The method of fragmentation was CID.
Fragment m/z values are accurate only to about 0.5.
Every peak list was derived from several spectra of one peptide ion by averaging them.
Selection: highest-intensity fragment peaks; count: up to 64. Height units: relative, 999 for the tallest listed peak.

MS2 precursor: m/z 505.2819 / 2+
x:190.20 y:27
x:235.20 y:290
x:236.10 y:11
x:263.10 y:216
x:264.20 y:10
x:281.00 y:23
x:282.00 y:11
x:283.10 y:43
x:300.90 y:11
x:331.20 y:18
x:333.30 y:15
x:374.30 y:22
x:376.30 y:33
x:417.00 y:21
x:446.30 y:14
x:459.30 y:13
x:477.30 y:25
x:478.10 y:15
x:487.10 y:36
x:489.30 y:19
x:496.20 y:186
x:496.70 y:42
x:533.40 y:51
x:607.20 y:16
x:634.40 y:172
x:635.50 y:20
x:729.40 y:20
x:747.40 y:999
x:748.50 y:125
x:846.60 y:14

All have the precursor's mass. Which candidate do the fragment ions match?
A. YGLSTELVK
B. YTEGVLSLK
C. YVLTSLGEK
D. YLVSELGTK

Choice C (YVLTSLGEK).

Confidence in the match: 0.99
Fragment matches: 747.40: y7, 235.20: a2, 263.10: b2, 496.20: precursor-H2O 2+, 634.40: y6, 748.50: y7 isotope, 533.40: y5, 376.30: b3, 477.30: b4, 374.30: y7 2+, 635.50: y6 isotope